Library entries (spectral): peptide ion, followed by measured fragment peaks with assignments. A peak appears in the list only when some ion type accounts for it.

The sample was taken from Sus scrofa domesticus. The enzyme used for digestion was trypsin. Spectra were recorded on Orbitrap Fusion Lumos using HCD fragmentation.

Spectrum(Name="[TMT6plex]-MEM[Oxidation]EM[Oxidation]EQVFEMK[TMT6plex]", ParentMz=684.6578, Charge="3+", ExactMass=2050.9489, MZ=[120.081, 230.170, 361.211, 376.276, 490.253, 507.317, 573.290, 618.348, 636.358, 637.288, 702.333, 738.333, 766.331, 783.427, 849.367, 882.496, 913.366, 978.411, 1106.468], int=[2410, 10000, 458, 6147, 1982, 2400, 836, 527, 1698, 1556, 1812, 437, 3232, 2664, 844, 714, 928, 851, 495], annotation=["Imm-F", "cleaved tag", "b1", "y1", "b2", "y2", "b3-CH4SO", "y3-H2O", "y3", "b3", "b4-CH4SO", "a4", "b4", "y4", "b5-CH4SO", "y5", "b5", "b6-CH4SO", "b7-CH4SO"])
Certainty: probable, 90%
Other possibilities: [TMT6plex]-M[Oxidation]EMEM[Oxidation]EQVFEMK[TMT6plex], unlikely, 5%

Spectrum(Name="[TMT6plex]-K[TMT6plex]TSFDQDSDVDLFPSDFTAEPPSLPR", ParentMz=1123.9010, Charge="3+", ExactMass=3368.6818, MZ=[120.081, 157.097, 167.081, 175.119, 183.149, 185.092, 201.123, 211.144, 227.102, 230.170, 255.145, 264.133, 272.171, 282.108, 282.144, 300.119, 318.092, 385.255, 388.257, 395.229, 447.187, 510.294, 519.305, 559.432, 569.339, 583.336, 587.427, 640.848, 648.381, 649.366, 666.392, 684.364, 688.474, 732.871, 733.369, 741.877, 795.436, 839.919, 848.924, 866.469, 967.517, 1037.603, 1114.587, 1280.689, 1316.652, 1413.696, 1414.699, 1482.752, 1483.753], int=[1349, 461, 532, 1761, 343, 938, 443, 549, 370, 5811, 2764, 448, 1781, 582, 1676, 3279, 336, 471, 1036, 2561, 480, 363, 7773, 543, 1236, 784, 1252, 4075, 398, 2194, 10000, 615, 419, 1127, 1160, 6279, 378, 363, 2800, 706, 879, 1407, 1744, 539, 323, 1214, 1295, 447, 629], annotation=["Imm-F", "int PS-CO", "int PS-H2O", "y1", "int LP-CO", "int PS", "int SL", "int LP", "int EP", "cleaved tag", "y2-NH3", "int PPS-H2O", "y2", "int PSD-H2O", "int PPS", "int PSD", "int DSD", "y3", "b3²⁺", "int PPSL", "int FPSD", "b5-H2O²⁺", "b5²⁺", "a1", "y5", "b6²⁺", "b1", "b7²⁺", "y6-H2O", "y6-NH3", "y6", "b8²⁺", "b2", "b9-H2O²⁺", "b9-NH3²⁺", "b9²⁺", "y7", "b11-H2O²⁺", "b11²⁺", "y8", "y9", "b5", "y10", "b7", "y12", "y13", "y13 iso1", "b9", "b9 iso1"])
Certainty: confident, 99%